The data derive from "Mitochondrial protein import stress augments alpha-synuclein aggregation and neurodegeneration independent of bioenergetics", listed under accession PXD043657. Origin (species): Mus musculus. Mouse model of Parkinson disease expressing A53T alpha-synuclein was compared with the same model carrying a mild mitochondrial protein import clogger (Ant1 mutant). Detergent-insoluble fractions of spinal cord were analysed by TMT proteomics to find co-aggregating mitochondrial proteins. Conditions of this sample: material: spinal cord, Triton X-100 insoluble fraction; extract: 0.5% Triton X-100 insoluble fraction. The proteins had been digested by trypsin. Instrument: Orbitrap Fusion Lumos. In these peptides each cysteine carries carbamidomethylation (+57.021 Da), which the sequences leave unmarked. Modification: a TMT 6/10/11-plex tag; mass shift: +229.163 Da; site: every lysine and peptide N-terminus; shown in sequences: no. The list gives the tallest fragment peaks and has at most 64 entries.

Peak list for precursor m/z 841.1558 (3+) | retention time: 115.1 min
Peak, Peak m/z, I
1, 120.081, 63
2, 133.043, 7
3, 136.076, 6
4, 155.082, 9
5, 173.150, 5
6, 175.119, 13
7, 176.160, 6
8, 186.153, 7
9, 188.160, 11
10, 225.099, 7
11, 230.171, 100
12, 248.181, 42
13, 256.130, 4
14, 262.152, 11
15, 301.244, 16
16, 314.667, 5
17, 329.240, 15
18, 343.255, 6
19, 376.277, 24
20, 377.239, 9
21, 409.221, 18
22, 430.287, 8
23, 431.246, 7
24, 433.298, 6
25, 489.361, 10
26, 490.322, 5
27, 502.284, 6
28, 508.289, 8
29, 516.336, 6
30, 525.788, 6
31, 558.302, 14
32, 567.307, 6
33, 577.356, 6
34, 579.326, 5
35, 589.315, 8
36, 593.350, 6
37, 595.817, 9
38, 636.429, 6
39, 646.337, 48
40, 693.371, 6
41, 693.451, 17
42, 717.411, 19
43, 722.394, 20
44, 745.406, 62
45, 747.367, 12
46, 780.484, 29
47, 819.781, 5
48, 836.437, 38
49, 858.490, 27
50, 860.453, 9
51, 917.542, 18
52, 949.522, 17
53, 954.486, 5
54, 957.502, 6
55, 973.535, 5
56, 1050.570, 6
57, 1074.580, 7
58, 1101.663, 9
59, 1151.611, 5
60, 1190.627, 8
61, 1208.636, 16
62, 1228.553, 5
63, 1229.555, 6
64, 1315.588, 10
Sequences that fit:
  VTYENLTTGIVAIHSGFKL, 0.99
Mods: only the fixed ones; Mass error: +3.9 ppm; Bonds covered: 15 of 18; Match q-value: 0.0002; Protein match: 2-methoxy-6-polyprenyl-1,4-benzoquinol methylase, mitochondrial (Coq5, Q9CXI0); Residues: 309-327; Observed mass: 2520.446 Da; Order taken from the database: I10-V11, A12-I13, K18-L19
Peak assignments: 120.081 immonium F; 136.076 immonium Y; 230.171 intact tag; 301.244 a1; 329.240 b1; 409.221 int AIHS; 430.287 b2; 489.361 y2; 593.350 b3; 636.429 y3; 693.451 y4; 722.394 b4; 780.484 y5; 836.437 b5; 917.542 y6; 949.522 b6; 1050.570 b7; 1101.663 y8; 1151.611 b8; 1190.627 b9-H2O; 1208.636 b9